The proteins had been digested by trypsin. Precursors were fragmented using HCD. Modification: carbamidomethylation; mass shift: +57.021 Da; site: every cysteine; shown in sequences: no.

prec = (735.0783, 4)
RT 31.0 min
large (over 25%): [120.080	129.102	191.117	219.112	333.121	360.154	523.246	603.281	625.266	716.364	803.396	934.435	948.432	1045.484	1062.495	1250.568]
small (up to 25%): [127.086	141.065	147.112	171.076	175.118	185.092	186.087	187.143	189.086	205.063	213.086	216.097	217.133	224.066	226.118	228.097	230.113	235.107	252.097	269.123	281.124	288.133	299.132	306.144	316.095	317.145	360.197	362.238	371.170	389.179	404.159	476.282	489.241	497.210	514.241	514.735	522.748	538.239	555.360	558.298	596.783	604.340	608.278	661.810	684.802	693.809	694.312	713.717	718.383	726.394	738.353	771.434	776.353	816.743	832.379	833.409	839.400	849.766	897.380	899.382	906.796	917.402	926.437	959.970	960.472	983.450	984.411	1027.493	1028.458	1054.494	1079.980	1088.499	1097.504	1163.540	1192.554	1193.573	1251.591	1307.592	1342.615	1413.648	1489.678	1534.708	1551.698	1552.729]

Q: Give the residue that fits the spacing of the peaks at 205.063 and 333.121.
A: A difference of 128.058 is observed; it matches glutamine (Q), residue mass 128.059.

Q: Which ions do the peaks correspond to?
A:
y_1+ +K	147.112
y_3+ +SK	362.238
y_4+ +N	476.282
y_5+ +Q	604.340
y_6+ +N	718.383
y_7+ +D	833.409
y_8+ +D	948.432
y_9+ +P	1045.484
y_9++	523.246
y_10+ +F	1192.554
y_10++	596.783
y_11+ +D	1307.592
y_13+ +PF	1551.698
y_13++	776.353
y_19++	1088.499
b_2+ +M[+15.9949]G	205.063
b_3+ +Q	333.121
b_4+ +A	404.159
b_14++	693.809
y_1-H2O+	129.102
y_9-H2O+	1027.493
y_9-NH3+	1028.458
y_9-H2O++	514.241
y_9-NH3++	514.735
y_19-NH3++	1079.980
b_2-CH4SO+	141.065
b_3-CH4SO+	269.123
b_3-NH3+	316.095
b_14-H2O++	684.802
int AGS	216.097
int AGST	317.145
int PFD	360.154
imm. F	120.080
b_14++ M+1	694.312

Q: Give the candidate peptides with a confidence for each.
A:
- M[+15.9949]GQAGSTISNSHAQPFDFPDDNQNSKK: firm
Apparently also in the isolation window: AFSTQMSINEGQR (2+), giving y_1+ 175.118, b_2+ 219.112, b_3+ 306.144, y_3+ 360.197, y_4+ 489.241, y_5+ 603.281, y_6+ 716.364, y_7+ 803.396, y_8+ 934.435, y_9+ 1062.495, y_10+ 1163.540, y_11+ 1250.568